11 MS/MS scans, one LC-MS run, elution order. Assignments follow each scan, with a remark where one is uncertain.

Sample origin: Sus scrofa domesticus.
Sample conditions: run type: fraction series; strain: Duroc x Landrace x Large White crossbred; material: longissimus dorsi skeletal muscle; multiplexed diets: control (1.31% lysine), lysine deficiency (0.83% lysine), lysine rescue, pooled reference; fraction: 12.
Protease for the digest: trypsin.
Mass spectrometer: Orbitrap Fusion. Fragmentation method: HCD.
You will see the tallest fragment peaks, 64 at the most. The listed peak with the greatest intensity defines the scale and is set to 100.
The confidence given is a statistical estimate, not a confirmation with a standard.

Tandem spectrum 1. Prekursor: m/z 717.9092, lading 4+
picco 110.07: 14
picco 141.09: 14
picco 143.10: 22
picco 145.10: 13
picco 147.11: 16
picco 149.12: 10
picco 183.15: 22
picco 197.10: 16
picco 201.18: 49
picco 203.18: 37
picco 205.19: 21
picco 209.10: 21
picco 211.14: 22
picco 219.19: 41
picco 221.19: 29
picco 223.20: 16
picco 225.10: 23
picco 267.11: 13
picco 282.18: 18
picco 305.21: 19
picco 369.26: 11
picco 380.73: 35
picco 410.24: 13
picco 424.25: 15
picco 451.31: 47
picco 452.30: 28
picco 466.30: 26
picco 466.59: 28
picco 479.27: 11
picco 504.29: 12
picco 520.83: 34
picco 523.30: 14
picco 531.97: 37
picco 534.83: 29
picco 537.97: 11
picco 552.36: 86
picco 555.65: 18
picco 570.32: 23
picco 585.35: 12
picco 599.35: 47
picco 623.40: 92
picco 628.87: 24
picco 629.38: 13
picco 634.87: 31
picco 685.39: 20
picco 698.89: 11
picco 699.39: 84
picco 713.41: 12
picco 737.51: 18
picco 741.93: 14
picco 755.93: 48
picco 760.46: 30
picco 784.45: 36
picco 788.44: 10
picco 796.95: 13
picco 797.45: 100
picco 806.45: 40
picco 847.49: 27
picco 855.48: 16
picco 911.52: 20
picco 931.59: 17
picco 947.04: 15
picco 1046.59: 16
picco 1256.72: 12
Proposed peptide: (+304.21)-K(+304.21)GHHEAELTPLAQSHATK(+304.21) via the M+1 peak 99%
Calculated mass: 2866.6182 Da | Bond coverage: 16 of 17
Peak labels: 797.45 -> b9-18^2, 623.40 -> y3, 552.36 -> y2, 699.39 -> b7^2, 755.93 -> b8^2, 451.31 -> y1, 599.35 -> b5^2, 806.45 -> b9^2, 380.73 -> y4^2, 634.87 -> b6^2, 760.46 -> y4, 534.83 -> b4^2, 466.59 -> b7^3, 847.49 -> y5, 466.30 -> b3^2, 628.87 -> y9^2, 225.10 -> internal-SH, 570.32 -> b10^3, 211.14 -> internal-PL, 183.15 -> internal-PL-28, 209.10 -> internal-HA, 911.52 -> b11^2, 282.18 -> internal-PLA, 737.51 -> b1, 931.59 -> b3, 1046.59 -> y7, 197.10 -> internal-SH-28, 947.04 -> b12^2, 424.25 -> y5^2, 110.07 -> imm H, 410.24 -> internal-PLAQ, 267.11 -> internal-HE, 1256.72 -> y9, 713.41 -> precursor-17^4, 504.29 -> b8^3, 537.97 -> b9^3, 369.26 -> b1^2, 479.27 -> y6-18^2

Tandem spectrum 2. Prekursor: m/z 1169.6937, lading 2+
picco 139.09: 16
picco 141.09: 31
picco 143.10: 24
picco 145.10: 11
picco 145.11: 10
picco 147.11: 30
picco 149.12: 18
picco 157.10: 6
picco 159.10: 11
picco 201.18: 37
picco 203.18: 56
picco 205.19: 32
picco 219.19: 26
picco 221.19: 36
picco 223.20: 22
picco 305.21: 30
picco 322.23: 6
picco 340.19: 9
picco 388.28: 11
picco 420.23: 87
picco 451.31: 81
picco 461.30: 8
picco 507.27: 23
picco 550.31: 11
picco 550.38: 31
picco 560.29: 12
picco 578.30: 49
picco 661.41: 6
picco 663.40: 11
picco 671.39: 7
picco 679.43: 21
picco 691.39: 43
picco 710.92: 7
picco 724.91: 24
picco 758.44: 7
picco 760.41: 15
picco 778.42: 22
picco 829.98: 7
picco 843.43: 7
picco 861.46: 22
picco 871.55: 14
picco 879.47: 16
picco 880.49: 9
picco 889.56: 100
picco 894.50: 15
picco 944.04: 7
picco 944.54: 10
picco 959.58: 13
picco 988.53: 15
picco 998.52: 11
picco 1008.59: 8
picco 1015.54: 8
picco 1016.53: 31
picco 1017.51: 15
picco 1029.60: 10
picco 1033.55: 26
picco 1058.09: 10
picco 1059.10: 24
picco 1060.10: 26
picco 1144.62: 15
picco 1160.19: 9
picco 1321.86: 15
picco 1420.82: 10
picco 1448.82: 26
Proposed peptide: (+304.21)-DSALSTHK(+304.21)PIEVK(+304.21) via the M+1 peak 99%
Calculated mass: 2336.3832 Da | Bond coverage: 11 of 12
Peak labels: 889.56 -> y5, 420.23 -> b1, 451.31 -> y1, 578.30 -> b3, 691.39 -> b4, 550.38 -> y2, 1016.53 -> b7, 1448.82 -> b8, 724.91 -> b8^2, 507.27 -> b2, 778.42 -> b5, 861.46 -> b6-18, 679.43 -> y3, 879.47 -> b6, 894.50 -> b11^2, 760.41 -> b5-18, 1321.86 -> y6, 988.53 -> a7, 871.55 -> y5-18, 959.58 -> y12^2, 560.29 -> b3-18, 550.31 -> a3, 663.40 -> a4, 998.52 -> b7-18, 1420.82 -> a8, 944.54 -> b12^2 13C, 1160.19 -> precursor-18^2, 340.19 -> internal-PIE, 944.04 -> b12^2, 758.44 -> internal-STHK(+304.21), 829.98 -> b10^2, 661.41 -> y3-18

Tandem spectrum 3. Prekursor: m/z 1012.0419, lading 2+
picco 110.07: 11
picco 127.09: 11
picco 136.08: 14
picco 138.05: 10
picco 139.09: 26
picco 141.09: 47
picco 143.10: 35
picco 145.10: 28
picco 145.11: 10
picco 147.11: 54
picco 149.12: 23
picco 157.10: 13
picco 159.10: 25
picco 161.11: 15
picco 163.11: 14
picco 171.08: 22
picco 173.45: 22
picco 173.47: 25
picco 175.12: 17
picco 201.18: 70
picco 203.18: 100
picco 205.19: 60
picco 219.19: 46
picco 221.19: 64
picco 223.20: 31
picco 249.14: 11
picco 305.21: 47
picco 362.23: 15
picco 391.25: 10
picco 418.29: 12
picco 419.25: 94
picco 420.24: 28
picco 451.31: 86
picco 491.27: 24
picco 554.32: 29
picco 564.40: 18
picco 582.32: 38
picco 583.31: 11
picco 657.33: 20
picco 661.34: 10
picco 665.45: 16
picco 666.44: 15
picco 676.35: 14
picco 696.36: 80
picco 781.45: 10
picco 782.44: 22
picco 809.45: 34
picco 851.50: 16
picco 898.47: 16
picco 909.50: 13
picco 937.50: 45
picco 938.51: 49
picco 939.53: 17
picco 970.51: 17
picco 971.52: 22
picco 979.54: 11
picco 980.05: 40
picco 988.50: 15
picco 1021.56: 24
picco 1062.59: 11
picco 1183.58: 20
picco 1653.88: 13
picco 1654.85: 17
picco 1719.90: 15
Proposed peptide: (+304.21)-NYNLQM(+15.99)SGETLK(+304.21) via the M+1 peak 99%
Calculated mass: 2021.0713 Da | Bond coverage: 9 of 11
Peak labels: 419.25 -> b1, 451.31 -> y1, 696.36 -> b3, 938.51 -> b5 13C, 937.50 -> b5, 980.05 -> precursor-64^2 13C, 582.32 -> b2, 809.45 -> b4, 554.32 -> a2, 564.40 -> y2, 851.50 -> y5, 665.45 -> y3, 136.08 -> imm Y, 909.50 -> a5, 979.54 -> precursor-64^2, 391.25 -> a1, 781.45 -> a4

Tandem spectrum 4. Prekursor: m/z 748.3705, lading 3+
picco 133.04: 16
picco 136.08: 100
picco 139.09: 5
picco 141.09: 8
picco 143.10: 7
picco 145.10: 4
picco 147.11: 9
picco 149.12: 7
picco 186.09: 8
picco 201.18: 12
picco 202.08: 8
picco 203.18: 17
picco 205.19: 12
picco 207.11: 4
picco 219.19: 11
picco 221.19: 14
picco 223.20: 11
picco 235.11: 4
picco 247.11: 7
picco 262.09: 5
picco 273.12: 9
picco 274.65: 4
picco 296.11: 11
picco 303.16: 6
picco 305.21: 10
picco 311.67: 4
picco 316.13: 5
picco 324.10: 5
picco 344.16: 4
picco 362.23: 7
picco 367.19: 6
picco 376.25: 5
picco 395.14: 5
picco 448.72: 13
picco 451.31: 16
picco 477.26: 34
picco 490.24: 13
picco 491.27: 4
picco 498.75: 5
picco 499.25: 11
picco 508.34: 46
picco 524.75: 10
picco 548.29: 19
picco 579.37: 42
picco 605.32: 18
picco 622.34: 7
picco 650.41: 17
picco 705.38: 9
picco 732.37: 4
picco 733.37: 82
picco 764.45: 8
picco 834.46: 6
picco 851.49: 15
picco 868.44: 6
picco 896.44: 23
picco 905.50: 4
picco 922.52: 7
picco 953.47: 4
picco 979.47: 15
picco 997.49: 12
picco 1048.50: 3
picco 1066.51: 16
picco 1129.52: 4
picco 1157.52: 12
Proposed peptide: (+304.21)-GDAGQYTC(+57.02)YASNAAGK(+304.21) via the M+1 peak 99%
Calculated mass: 2241.0946 Da | Bond coverage: 15 of 15
Peak labels: 136.08 -> imm Y, 733.37 -> b5, 508.34 -> y2, 579.37 -> y3, 477.26 -> b2, 896.44 -> b6, 548.29 -> b3, 605.32 -> b4, 650.41 -> y4, 133.04 -> imm C(cam), 451.31 -> y1, 979.47 -> b7-18, 851.49 -> y6, 1157.52 -> b8, 997.49 -> b7, 296.11 -> internal-C(+57.02)Y-28, 273.12 -> internal-ASN, 705.38 -> a5, 186.09 -> internal-GQ, 764.45 -> y5, 202.08 -> internal-SN, 362.23 -> b1, 922.52 -> y7, 868.44 -> a6, 834.46 -> y6-17, 395.14 -> internal-C(+57.02)YA, 262.09 -> internal-TC(+57.02), 324.10 -> internal-C(+57.02)Y, 207.11 -> internal-YA-28, 235.11 -> internal-YA, 344.16 -> internal-ASNA, 1129.52 -> a8, 905.50 -> y7-17

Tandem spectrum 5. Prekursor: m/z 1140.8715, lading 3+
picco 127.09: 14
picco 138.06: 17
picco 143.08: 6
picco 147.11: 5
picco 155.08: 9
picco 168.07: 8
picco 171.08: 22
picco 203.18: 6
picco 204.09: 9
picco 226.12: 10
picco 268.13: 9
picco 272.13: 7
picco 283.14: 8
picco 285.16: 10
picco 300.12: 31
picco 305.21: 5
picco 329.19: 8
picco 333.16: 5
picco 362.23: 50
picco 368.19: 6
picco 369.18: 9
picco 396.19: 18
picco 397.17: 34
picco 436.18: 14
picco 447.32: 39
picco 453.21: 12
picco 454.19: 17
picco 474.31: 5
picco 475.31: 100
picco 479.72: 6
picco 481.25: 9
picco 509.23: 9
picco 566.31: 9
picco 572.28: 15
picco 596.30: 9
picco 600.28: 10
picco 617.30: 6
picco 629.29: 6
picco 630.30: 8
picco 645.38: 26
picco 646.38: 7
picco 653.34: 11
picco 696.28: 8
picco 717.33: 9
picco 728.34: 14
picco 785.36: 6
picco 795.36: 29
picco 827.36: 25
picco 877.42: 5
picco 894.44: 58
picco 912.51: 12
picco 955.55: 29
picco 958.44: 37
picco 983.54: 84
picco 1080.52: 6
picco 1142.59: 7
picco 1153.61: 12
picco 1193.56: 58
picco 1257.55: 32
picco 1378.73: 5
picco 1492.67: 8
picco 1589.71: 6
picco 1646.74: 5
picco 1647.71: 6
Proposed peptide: (+304.21)-GLP(+15.99)GPP(+15.99)GAP(+15.99)GPQGFQGPP(+15.99)GEP(+15.99)GEP(+15.99)GASGPM(+15.99)GPR 35%
Peak labels: 475.31 -> b2, 983.54 -> b8, 1193.56 -> y13-64, 894.44 -> y10-64, 362.23 -> b1, 447.32 -> a2, 958.44 -> y10, 397.17 -> internal-PP(+15.99)GE, 1257.55 -> y13, 300.12 -> internal-P(+15.99)GE, 795.36 -> y17-64^2, 955.55 -> a8, 645.38 -> b4, 827.36 -> y17^2, 171.08 -> internal-P(+15.99)G, 396.19 -> internal-P(+15.99)GPQ, 127.09 -> internal-GP-28, 912.51 -> b7, 1153.61 -> b10, 453.21 -> internal-P(+15.99)GPQG, 653.34 -> y7-64, 226.12 -> internal-PQ, 600.28 -> internal-P(+15.99)GPQGF, 717.33 -> y7, 155.08 -> internal-GP, 268.13 -> internal-P(+15.99)GP, 329.19 -> y3, 1492.67 -> y16-64, 630.30 -> y6, 283.14 -> internal-GPQ, 143.08 -> internal-P(+15.99)G-28, 629.29 -> y13^2, 479.72 -> y10^2, 333.16 -> internal-QGF, 1378.73 -> b12, 1646.74 -> y18-64

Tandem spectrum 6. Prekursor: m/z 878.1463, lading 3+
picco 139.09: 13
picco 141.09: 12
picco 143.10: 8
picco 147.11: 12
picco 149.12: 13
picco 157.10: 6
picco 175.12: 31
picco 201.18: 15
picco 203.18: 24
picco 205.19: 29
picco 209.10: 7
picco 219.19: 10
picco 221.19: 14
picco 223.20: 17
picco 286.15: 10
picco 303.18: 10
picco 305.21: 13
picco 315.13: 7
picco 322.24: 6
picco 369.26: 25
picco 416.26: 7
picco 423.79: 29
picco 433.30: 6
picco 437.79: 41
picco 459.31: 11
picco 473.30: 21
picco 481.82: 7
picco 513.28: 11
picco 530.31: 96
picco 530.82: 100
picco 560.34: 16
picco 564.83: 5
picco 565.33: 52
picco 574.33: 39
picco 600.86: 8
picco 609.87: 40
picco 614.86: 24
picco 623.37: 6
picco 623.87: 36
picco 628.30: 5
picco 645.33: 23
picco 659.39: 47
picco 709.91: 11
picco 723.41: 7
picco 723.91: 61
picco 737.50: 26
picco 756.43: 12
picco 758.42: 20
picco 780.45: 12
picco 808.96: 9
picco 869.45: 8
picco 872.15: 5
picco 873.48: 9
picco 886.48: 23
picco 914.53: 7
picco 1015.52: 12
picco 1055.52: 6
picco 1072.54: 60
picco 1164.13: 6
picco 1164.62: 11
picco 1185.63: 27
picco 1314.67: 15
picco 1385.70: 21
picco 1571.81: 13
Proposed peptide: (+304.21)-K(+304.21)HADSVAELGEQIDNLQR via the M+1 peak 99%
Calculated mass: 2630.4238 Da | Bond coverage: 17 of 17
Peak labels: 530.82 -> b4^2, 530.31 -> y4, 723.91 -> b8^2, 1072.54 -> y9, 565.33 -> b5-18^2, 659.39 -> b7^2, 437.79 -> b2^2, 574.33 -> b5^2, 623.87 -> b6^2, 175.12 -> y1, 1185.63 -> y10, 737.50 -> b1, 369.26 -> b1^2, 614.86 -> b6-18^2, 886.48 -> y7, 645.33 -> y5, 473.30 -> b3^2, 1385.70 -> y12, 758.42 -> y6, 1314.67 -> y11, 1571.81 -> y14, 1015.52 -> y8, 780.45 -> b9^2, 513.28 -> y4-17, 286.15 -> y2-17, 303.18 -> y2, 808.96 -> b10^2, 873.48 -> b11^2, 869.45 -> y7-17, 416.26 -> y3, 315.13 -> internal-GEQ, 209.10 -> internal-HA, 1055.52 -> y9-17, 628.30 -> y5-17, 872.15 -> precursor-17^3

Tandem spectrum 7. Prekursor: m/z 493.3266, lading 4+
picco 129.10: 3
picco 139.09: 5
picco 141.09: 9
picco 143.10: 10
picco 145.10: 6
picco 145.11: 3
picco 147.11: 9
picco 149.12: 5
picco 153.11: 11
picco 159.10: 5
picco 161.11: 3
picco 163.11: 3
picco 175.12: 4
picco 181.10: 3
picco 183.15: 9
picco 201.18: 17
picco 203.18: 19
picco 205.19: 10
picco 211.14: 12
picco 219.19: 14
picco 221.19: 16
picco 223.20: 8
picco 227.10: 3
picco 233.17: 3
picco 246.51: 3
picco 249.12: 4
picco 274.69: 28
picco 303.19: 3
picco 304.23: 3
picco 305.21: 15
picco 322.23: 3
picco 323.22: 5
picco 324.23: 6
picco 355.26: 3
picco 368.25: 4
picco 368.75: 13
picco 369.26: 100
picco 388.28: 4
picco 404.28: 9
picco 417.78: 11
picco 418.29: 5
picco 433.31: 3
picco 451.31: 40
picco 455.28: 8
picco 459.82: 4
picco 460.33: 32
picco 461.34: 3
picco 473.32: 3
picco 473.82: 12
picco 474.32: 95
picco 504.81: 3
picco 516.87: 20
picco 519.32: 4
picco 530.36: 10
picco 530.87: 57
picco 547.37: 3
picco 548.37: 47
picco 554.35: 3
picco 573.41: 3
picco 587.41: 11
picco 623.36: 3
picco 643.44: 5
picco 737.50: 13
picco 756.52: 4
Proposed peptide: (+304.21)-K(+304.21)PLIIFTPK(+304.21) via the M+1 peak 99%
Calculated mass: 1968.2904 Da | Bond coverage: 7 of 8
Peak labels: 369.26 -> b1^2, 474.32 -> b3^2, 530.87 -> b4^2, 548.37 -> y2, 451.31 -> y1, 274.69 -> y2^2, 305.21 -> whole tag, 737.50 -> b1, 417.78 -> b2^2, 587.41 -> b5^2, 455.28 -> y5^2, 433.31 -> y1-18

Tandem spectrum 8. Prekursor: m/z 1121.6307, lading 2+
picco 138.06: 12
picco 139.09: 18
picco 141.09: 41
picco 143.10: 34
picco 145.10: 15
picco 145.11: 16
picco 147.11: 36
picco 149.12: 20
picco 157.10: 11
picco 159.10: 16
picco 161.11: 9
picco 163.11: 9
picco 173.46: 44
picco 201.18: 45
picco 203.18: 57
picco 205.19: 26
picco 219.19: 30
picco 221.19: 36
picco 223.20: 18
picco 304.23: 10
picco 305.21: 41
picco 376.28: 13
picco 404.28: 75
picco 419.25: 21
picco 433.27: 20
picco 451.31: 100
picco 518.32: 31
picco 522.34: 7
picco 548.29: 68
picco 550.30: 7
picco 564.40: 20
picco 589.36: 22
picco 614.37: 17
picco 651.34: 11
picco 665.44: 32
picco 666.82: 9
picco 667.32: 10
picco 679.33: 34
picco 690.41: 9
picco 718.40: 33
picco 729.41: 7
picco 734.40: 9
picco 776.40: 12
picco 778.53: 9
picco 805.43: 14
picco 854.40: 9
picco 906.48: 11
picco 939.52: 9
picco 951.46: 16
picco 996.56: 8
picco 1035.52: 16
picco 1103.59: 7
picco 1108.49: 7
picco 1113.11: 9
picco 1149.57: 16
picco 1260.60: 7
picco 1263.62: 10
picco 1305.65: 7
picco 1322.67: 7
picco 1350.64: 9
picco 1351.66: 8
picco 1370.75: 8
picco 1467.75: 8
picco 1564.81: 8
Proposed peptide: (+304.21)-VNAESTENNSLLTIK(+304.21) via the M+1 peak 99%
Calculated mass: 2240.2473 Da | Bond coverage: 14 of 14
Peak labels: 451.31 -> y1, 404.28 -> b1, 718.40 -> b4, 665.44 -> y3, 518.32 -> b2, 589.36 -> b3, 564.40 -> y2, 1149.57 -> b8, 1035.52 -> b7, 805.43 -> b5, 376.28 -> a1, 906.48 -> b6, 1263.62 -> b9, 690.41 -> a4, 1350.64 -> b10, 778.53 -> y4

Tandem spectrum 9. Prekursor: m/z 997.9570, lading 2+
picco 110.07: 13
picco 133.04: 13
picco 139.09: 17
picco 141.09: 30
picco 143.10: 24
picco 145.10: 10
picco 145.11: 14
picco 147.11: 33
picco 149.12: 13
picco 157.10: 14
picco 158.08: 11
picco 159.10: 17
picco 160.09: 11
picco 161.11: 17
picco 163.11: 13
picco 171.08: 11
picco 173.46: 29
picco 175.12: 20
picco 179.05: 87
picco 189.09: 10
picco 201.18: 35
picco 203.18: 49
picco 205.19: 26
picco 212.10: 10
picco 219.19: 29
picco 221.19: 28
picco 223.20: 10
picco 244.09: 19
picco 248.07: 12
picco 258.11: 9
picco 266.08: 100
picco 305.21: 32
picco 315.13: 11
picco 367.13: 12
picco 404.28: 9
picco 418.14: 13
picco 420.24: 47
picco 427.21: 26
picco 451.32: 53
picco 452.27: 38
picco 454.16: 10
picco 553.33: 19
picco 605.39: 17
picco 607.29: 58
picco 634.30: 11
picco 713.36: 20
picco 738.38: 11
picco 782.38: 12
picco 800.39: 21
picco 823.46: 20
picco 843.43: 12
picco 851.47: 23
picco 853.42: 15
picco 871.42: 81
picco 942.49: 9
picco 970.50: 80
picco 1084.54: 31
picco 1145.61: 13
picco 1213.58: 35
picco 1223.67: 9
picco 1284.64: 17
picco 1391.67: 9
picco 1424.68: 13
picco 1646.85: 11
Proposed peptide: (+304.21)-FTC(+57.02)SAVNEAGTVSTSC(+57.02) 99%
Calculated mass: 1993.9028 Da | Error: -1.7 ppm | Bond coverage: 13 of 15 | Peptide ends: one end was not made by the enzyme
Peak labels: 266.08 -> y2, 179.05 -> y1, 871.42 -> b5, 970.50 -> b6, 452.27 -> b1, 1213.58 -> b8, 1084.54 -> b7, 800.39 -> b4, 713.36 -> b3, 553.33 -> b2, 1284.64 -> b9, 853.42 -> b5-18, 1424.68 -> b11-18, 133.04 -> imm C(cam), 248.07 -> y2-18, 367.13 -> y3, 782.38 -> b4-18, 315.13 -> internal-NEA, 454.16 -> y4, 258.11 -> internal-EAG

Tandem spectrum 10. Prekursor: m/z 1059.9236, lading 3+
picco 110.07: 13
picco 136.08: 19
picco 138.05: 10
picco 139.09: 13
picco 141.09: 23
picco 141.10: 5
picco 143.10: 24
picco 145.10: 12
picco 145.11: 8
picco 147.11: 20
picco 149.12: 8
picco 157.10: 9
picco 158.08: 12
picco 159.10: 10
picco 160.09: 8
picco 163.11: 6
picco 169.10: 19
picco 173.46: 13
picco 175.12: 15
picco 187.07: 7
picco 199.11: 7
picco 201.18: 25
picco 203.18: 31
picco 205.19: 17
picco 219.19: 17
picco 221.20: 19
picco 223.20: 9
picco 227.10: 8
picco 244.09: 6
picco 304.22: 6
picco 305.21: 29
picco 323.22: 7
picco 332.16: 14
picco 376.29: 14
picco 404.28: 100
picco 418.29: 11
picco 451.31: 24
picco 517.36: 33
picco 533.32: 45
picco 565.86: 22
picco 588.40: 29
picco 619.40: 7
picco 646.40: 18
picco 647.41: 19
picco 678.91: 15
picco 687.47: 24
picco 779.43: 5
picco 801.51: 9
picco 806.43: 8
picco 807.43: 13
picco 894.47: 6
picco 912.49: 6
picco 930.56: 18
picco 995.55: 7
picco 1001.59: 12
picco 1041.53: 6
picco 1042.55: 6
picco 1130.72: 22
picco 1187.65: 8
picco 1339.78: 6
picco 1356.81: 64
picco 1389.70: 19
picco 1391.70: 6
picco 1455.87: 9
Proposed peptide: (+304.21)-VLAVNEAGESDPAYVPEPVLVK(+304.21)DR via the M+2 peak 99%
Calculated mass: 3174.7386 Da | Bond coverage: 13 of 23
Peak labels: 404.28 -> b1, 1356.81 -> y9, 517.36 -> b2, 588.40 -> b3, 687.47 -> b4, 565.86 -> y7^2, 1130.72 -> y7, 169.10 -> internal-PA, 1389.70 -> b11, 136.08 -> imm Y, 930.56 -> b6, 175.12 -> y1, 678.91 -> y9^2, 376.29 -> a1, 332.16 -> internal-PAY, 1001.59 -> b7, 801.51 -> b5, 1455.87 -> y10, 1187.65 -> b9, 227.10 -> internal-PE, 187.07 -> internal-GE, 199.11 -> internal-PE-28, 244.09 -> internal-NE, 1339.78 -> y9-17, 141.10 -> internal-PA-28

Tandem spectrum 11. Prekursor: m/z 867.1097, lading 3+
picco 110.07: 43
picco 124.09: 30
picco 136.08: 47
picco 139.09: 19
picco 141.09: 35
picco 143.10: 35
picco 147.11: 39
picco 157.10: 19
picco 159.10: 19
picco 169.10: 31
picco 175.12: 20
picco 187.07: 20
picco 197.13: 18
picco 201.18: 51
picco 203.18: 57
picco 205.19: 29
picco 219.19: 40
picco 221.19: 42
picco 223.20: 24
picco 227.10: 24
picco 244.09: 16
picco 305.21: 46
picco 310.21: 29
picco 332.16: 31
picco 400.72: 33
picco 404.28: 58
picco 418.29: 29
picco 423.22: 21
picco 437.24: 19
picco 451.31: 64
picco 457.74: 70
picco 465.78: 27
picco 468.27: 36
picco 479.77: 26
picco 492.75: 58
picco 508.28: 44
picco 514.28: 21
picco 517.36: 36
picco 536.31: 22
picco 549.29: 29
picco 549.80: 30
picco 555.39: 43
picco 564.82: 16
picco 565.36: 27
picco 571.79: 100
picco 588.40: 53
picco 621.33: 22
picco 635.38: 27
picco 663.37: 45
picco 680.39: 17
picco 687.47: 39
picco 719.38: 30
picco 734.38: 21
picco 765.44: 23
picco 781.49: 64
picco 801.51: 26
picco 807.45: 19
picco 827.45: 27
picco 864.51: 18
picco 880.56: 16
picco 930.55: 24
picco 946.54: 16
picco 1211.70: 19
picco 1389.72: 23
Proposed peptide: (+304.21)-AFLEVN(+0.98)EEGSEAAASTTIGIAGR via the M+1 peak 40% or (+304.21)-AFLEVNEEGSEAAASTTIGIAGR via the M+2 peak 10% or (+304.21)-RENGAHSSYVRM(+15.99)GSFPVVQR via the M+2 peak 5%
Peak labels for the leading candidate: 765.44 -> b4, 175.12 -> y1, 864.51 -> b5, 946.54 -> y10